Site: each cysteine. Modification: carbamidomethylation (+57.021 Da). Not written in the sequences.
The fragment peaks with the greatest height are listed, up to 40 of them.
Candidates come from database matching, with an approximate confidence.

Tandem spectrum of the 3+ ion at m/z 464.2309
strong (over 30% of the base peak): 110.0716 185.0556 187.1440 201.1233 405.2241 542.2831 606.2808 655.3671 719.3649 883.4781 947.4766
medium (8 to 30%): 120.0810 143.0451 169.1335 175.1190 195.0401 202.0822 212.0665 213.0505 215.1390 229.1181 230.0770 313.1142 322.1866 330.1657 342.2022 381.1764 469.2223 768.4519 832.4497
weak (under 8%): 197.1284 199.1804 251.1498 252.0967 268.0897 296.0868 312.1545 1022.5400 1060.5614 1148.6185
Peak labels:
110.0716	imm(H)
120.0810	imm(F)
175.1190	y1
187.1440	int TI-CO
197.1284	int TI-H2O
201.1233	int ID-CO
202.0822	a2
212.0665	b2-H2O
213.0505	b2-NH3
215.1390	int TI
229.1181	int ID
230.0770	b2
251.1498	int LH
312.1545	int TID-H2O
313.1142	b3-H2O
322.1866	y2
330.1657	int TID
342.2022	int IDL
405.2241	y3-CH4SO
469.2223	y3
542.2831	y4-CH4SO
606.2808	y4
655.3671	y5-CH4SO
719.3649	y5
768.4519	y6-CH4SO
832.4497	y6
883.4781	y7-CH4SO
947.4766	y7
1060.5614	y8
Assignment: DNTIDLLHM(ox)FR
Estimated probability: 99%
Mods: oxidation on M9
Formula: C60H95N17O19S
Calculated monoisotopic mass: 1389.6711 Da
Precursor mass error: -0.2 ppm
Intensity explained: 87%
Neutral mass: 1389.671 Da

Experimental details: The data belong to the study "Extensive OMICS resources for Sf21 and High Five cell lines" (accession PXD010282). Species listed for the study: Spodoptera frugiperda and Trichoplusia ni. Sample details: strain: Sf21; material: cells; extract: tryptic peptides, high pH reversed-phase prefractionated; method: MaxQuant Andromeda peak list, HCD FTMS. For digestion, trypsin was used. The peak lists were processed by MaxQuant, which moves fragments of known charge to their 1+ m/z.